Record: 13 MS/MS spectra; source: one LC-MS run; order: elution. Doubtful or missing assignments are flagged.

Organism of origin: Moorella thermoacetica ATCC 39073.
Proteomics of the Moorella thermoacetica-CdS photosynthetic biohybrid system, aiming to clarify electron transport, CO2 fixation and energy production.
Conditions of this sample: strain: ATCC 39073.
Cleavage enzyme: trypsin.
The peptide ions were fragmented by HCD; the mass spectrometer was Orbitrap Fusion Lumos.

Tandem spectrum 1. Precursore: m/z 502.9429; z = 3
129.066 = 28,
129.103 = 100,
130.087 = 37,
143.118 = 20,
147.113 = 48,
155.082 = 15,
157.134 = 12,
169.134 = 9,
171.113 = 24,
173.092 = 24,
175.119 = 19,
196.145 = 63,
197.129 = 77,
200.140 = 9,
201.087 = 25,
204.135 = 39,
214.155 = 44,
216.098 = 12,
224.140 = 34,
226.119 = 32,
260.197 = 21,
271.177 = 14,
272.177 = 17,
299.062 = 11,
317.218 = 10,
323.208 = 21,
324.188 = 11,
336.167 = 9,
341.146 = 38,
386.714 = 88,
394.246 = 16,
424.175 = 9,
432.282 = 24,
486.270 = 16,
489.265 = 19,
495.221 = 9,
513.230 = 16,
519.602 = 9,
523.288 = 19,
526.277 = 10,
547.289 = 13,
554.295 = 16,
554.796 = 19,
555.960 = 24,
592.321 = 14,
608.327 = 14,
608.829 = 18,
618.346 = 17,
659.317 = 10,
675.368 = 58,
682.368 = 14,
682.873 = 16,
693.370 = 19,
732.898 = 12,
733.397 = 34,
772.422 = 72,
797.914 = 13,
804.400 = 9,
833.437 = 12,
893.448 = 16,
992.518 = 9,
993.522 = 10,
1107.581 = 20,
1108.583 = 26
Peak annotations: none
Potential peptides: none found

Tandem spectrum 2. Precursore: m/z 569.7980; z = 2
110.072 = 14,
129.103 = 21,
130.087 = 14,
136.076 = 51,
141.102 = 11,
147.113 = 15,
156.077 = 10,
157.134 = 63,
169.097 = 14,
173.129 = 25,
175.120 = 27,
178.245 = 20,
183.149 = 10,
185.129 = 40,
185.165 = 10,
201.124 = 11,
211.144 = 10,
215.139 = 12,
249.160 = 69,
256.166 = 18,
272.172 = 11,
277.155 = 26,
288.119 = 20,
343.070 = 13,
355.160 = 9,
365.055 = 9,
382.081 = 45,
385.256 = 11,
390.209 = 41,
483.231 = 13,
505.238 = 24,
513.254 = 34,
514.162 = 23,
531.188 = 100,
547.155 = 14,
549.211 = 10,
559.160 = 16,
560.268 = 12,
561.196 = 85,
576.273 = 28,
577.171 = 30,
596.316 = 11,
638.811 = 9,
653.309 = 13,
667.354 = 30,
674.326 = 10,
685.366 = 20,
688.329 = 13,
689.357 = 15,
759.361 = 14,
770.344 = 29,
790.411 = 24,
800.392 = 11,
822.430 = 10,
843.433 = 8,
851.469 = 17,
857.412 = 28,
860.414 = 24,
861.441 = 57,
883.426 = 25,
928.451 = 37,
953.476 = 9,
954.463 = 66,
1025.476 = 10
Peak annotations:
157.13: a2
185.13: b2
256.17: b3
288.12: y3
770.34: y7
851.47: b8
883.43: y8
954.46: y9
Potential peptides: {"ALALNRPDPGD": "uncertain, 45%", "something unlisted": "uncertain, 55%"}

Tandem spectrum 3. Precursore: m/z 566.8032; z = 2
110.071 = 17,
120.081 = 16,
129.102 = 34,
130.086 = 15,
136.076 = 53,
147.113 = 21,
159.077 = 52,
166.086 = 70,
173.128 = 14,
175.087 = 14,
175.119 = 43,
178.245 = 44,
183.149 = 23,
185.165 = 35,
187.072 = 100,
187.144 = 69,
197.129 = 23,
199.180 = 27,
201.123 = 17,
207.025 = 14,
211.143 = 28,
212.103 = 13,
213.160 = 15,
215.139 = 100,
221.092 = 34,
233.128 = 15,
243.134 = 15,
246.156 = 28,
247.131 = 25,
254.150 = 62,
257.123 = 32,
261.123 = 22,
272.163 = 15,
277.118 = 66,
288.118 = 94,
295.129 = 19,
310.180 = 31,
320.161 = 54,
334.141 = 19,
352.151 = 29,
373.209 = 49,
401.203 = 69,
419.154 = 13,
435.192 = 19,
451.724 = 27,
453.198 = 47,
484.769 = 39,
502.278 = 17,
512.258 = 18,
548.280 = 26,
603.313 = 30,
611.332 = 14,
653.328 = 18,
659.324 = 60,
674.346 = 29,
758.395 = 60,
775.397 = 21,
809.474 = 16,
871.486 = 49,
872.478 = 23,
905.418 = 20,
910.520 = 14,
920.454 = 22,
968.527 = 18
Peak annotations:
110.07: imm. H
120.08: imm. F
136.08: imm. Y
175.12: y1
233.13: a2
246.16: y2
261.12: b2
484.77: y8 2+
512.26: y4
659.32: y5
758.40: y6
871.49: y7
968.53: y8
Potential peptides: {"YPLVFHEAR at M+1": "secure, 99%"}

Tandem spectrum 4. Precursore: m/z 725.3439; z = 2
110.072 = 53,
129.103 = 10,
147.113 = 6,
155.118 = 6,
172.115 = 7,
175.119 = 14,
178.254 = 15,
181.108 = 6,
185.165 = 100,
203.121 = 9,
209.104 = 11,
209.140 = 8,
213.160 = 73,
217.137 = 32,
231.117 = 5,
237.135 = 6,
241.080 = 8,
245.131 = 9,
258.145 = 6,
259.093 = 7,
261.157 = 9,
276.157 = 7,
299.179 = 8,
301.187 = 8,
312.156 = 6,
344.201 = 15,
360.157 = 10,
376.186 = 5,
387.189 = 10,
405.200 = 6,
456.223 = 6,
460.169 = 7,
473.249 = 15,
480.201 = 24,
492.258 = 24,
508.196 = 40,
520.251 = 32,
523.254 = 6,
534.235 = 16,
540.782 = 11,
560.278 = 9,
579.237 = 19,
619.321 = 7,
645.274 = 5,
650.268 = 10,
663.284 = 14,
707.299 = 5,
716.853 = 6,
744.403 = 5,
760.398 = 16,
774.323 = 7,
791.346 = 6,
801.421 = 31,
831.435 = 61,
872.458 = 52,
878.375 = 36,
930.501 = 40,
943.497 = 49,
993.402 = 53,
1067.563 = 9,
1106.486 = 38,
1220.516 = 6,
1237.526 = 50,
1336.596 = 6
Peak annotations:
129.10: y1-H2O
147.11: y1
185.17: a2
213.16: b2
258.15: y2-H2O
276.16: y2
344.20: b3
360.16: int MLD
387.19: y3-H2O
405.20: y3
460.17: int DSQE
645.27: y5-H2O
663.28: y5
774.32: y6-NH3
791.35: y6
878.38: y7
993.40: y8
1106.49: y9
1237.53: y10
1336.60: y11
Potential peptides: {"IVMLDSQEEEEK": "secure, 99%"}

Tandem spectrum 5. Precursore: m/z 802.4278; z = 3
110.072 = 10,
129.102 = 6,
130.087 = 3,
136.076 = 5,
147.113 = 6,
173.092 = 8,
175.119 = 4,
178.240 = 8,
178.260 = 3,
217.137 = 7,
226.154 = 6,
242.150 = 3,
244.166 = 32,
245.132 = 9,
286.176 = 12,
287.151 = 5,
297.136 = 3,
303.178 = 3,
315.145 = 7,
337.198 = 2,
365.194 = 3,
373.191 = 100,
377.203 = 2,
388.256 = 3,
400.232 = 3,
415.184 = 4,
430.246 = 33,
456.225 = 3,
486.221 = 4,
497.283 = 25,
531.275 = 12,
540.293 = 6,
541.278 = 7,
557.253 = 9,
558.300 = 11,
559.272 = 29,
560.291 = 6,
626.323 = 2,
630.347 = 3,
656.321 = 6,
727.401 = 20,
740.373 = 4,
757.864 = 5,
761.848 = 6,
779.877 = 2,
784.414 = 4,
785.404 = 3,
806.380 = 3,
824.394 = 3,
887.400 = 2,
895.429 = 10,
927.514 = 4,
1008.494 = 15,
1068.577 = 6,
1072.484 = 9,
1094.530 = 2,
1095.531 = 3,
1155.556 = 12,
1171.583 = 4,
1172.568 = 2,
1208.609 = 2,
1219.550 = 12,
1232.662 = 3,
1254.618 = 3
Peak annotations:
110.07: imm. H
129.10: y1-H2O
130.09: y1-NH3
136.08: imm. Y
147.11: y1
337.20: a4
365.19: b4
377.20: y3
630.35: y6
727.40: y7
806.38: b9-H2O
824.39: b9
895.43: b10
927.51: y9
1171.58: b12
1232.66: y12
Potential peptides: {"AGVHSGDSIAIYPAHSLPPGVTEK at M+2": "probable, 90%"}

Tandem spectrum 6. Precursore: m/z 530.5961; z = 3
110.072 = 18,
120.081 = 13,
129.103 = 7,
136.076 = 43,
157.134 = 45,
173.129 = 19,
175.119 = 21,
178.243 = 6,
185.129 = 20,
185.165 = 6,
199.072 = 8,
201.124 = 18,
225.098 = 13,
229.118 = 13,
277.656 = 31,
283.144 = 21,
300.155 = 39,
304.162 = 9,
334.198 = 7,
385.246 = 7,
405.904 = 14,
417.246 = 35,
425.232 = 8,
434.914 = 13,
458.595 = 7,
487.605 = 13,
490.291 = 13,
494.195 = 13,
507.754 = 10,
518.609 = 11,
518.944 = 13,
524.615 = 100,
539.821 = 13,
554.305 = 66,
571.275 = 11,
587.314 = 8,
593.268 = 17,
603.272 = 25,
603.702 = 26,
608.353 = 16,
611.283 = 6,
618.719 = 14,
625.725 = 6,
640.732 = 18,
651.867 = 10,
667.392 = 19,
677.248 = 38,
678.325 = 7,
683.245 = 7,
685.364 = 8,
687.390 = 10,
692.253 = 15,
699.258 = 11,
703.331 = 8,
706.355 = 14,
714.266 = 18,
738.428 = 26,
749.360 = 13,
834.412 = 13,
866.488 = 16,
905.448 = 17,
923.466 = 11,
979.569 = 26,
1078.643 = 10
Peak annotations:
110.07: imm. H
120.08: imm. F
157.13: a2
175.12: y1
185.13: b2
385.25: b4
571.28: y11-CH4SO 2+
603.27: y11 2+
678.33: y6
685.36: y7-CH4SO
703.33: y13 2+
749.36: y7
Potential peptides: {"ALSIFGDHADVM(ox)AAR": "favoured, 65%", "something unlisted": "outside chance, 35%"}

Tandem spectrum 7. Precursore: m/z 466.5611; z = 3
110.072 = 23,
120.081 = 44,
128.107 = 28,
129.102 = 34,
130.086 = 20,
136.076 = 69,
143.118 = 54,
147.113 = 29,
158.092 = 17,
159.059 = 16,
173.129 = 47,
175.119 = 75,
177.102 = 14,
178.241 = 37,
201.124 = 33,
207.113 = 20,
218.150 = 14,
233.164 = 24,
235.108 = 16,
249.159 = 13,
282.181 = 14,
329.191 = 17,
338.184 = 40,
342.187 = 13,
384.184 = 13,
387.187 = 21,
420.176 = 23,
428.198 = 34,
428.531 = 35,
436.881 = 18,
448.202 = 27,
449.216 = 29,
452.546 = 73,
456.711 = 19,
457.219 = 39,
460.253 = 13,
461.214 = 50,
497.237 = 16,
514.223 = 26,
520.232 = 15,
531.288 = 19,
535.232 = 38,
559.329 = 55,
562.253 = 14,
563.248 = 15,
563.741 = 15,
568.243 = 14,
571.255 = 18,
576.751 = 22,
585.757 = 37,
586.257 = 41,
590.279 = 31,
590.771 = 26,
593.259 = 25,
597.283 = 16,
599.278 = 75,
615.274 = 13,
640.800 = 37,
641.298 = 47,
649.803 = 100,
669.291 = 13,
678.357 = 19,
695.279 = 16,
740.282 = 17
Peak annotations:
129.10: y1-H2O
130.09: y1-NH3
147.11: y1
173.13: a2
201.12: b2
218.15: y2
342.19: int PML
387.19: int TGID
448.20: y8-NH3 2+
456.71: y8 2+
514.22: y9 2+
559.33: y5
562.25: y10-NH3 2+
590.28: y11-H2O 2+
590.77: y11-NH3 2+
599.28: y11 2+
640.80: y12-H2O 2+
641.30: y12-H2O 2+ isotope
649.80: y12 2+
695.28: y6-NH3
Potential peptides: {"VTGIDISDPMLAK plus a calcium ion in place of two protons (+37.947 Da), site not determined": "probable, 90%"}

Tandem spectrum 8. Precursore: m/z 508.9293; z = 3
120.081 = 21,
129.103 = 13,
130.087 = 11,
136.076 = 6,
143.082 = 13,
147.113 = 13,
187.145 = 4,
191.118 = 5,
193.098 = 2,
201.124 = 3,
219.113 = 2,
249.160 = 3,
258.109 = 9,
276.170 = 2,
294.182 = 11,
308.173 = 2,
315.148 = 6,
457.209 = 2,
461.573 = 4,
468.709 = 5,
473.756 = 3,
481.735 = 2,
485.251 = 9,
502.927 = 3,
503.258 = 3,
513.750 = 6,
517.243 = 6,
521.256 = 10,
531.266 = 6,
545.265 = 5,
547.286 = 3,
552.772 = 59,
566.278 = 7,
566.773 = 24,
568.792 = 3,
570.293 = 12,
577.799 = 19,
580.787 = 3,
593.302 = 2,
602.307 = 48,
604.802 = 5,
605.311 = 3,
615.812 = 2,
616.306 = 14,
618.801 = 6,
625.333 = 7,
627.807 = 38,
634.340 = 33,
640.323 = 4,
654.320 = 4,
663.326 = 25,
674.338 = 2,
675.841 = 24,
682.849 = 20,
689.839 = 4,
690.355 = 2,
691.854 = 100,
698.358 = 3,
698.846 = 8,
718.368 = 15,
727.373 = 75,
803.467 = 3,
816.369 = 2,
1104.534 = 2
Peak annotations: none
Potential peptides: unknown

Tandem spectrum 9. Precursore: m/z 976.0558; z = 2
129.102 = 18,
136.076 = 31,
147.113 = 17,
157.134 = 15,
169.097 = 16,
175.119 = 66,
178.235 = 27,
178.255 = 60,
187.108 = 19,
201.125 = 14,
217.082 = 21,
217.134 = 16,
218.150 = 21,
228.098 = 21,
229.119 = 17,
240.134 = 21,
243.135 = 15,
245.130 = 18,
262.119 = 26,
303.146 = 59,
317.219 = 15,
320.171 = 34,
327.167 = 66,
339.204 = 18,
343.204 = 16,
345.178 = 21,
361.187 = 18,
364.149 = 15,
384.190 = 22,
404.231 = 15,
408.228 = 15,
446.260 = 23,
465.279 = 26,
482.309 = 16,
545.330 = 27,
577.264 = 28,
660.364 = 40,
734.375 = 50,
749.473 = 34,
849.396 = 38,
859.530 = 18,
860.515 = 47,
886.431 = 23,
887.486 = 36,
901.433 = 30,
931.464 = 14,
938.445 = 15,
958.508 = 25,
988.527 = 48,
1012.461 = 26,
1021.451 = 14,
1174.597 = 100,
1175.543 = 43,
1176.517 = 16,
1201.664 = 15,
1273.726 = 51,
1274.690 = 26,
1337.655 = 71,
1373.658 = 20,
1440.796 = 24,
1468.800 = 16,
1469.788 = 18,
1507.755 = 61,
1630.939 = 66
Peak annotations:
136.08: imm. Y
175.12: y1
303.15: b2-NH3
320.17: b2
465.28: y4-NH3
482.31: y4
749.47: y7
860.52: y8-H2O
1273.73: y12
1440.80: a13
1468.80: b13
1630.94: y15
Potential peptides: {"YRPFLPVAQEGPLPPLR at M+1": "favoured, 80%", "something unlisted": "outside chance, 20%"}

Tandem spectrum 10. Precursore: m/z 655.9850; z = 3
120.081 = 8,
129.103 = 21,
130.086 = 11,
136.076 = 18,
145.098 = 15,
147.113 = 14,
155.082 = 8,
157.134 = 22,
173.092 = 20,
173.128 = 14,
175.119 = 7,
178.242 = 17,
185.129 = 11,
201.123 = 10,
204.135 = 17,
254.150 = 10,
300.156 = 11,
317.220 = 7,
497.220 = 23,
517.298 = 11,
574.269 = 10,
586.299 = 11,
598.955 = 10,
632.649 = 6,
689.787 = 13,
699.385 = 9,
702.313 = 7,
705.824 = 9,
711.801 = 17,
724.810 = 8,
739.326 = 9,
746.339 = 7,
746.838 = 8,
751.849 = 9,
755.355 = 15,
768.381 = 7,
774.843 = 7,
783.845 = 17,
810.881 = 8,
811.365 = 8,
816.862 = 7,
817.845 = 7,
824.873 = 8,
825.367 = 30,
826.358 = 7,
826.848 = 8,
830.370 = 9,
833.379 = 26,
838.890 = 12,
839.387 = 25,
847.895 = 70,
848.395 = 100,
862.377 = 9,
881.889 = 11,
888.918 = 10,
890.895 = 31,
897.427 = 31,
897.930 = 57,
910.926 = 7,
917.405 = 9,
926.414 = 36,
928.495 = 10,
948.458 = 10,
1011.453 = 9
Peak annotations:
129.10: y1-H2O
130.09: y1-NH3
145.10: a2
147.11: y1
155.08: b2-H2O
173.09: b2
204.14: y2
254.15: b3-H2O
317.22: y3
705.82: y12 2+
746.84: y13-NH3 2+
755.36: y13 2+
838.89: y15-H2O 2+
839.39: y15-NH3 2+
847.90: y15 2+
848.40: y15 2+ isotope
888.92: y16-NH3 2+
897.43: y16 2+
897.93: y16 2+ isotope
1011.45: y8
Potential peptides: {"ATVGQVGNLDWENINIGK plus a calcium ion in place of two protons (+37.947 Da), site not determined": "probable, 90%"}

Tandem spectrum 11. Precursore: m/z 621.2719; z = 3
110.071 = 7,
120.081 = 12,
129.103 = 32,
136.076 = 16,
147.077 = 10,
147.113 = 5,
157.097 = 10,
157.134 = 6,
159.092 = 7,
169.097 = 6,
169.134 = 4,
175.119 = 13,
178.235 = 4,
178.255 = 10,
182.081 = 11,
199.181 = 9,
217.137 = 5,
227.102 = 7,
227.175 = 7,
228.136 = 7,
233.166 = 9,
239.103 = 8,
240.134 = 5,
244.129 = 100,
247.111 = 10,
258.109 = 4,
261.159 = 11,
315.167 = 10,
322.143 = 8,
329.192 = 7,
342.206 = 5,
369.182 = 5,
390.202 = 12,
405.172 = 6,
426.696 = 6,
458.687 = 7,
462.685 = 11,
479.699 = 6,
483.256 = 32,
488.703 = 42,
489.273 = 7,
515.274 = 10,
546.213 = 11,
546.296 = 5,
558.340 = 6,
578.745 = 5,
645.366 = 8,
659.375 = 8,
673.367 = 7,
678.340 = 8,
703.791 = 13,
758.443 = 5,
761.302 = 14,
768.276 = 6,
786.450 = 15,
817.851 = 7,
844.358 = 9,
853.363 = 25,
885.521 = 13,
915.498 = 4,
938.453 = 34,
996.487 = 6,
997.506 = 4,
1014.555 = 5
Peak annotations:
129.10: a2
136.08: imm. Y
157.10: b2
159.09: imm. W
175.12: y1
228.14: b3
329.19: y3
515.27: y4
546.21: y8 2+
678.34: y5
703.79: y11 2+
761.30: y12 2+
817.85: y13 2+
844.36: y14-H2O 2+
853.36: y14 2+
938.45: y7
Potential peptides: {"GVAIDSIDDPYYWGPR + a calcium ion in place of two protons (+37.947 Da) (site open)": "probable, 90%"}

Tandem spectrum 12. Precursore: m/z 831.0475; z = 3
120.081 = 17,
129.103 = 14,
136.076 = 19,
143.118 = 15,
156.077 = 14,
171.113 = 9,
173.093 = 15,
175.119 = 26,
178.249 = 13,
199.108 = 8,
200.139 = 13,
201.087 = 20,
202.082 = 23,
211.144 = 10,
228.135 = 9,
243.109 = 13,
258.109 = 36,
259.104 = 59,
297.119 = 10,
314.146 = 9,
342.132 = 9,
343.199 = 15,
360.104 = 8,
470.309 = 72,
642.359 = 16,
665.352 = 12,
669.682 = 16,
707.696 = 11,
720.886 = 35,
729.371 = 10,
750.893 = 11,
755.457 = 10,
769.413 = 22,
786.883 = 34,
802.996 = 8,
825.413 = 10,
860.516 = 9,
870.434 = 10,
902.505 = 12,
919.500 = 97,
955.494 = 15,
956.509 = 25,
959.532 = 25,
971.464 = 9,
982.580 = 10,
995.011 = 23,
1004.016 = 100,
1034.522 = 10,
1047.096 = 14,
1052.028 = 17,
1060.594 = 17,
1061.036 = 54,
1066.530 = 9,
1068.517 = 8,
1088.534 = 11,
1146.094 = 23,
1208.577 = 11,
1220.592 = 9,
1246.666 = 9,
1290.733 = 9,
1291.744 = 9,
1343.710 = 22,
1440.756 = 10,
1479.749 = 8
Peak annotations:
120.08: imm. F
136.08: imm. Y
156.08: y1
202.08: b2
243.11: y2
259.10: b3
1208.58: y10
Potential peptides: {"SNGMPTYNFATVIDDHLMQISH": "favoured, 70%", "something unlisted": "outside chance, 30%"}

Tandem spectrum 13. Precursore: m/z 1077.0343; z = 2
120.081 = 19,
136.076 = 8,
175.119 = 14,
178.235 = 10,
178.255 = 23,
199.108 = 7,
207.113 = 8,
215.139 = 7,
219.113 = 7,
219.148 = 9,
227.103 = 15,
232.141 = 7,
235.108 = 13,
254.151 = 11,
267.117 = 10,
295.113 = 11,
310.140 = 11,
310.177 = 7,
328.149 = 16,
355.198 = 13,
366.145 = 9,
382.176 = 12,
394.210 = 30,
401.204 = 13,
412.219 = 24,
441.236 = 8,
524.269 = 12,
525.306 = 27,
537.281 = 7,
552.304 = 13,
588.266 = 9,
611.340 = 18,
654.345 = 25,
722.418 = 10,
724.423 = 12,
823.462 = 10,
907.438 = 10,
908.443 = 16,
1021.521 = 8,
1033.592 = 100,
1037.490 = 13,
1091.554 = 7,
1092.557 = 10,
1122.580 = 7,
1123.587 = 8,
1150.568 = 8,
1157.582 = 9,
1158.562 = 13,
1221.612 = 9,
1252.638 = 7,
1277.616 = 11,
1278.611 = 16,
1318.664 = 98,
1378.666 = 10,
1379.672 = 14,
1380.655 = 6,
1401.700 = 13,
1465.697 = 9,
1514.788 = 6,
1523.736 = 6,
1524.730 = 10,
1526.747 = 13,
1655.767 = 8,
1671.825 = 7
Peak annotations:
120.08: imm. F
136.08: imm. Y
175.12: y1
219.15: a2
310.14: int PET-H2O
328.15: int PET
441.24: int PETL
537.28: y4
588.27: int PETLM(ox)
908.44: y7
1037.49: y8
1150.57: y9
1221.61: y10
1318.66: y11
1401.70: y12-CH4SO
1465.70: y12
1514.79: y13-CH4SO
Potential peptides: {"FVPETLM(ox)PALEEIEQAYR at M+1": "probable, 90%"}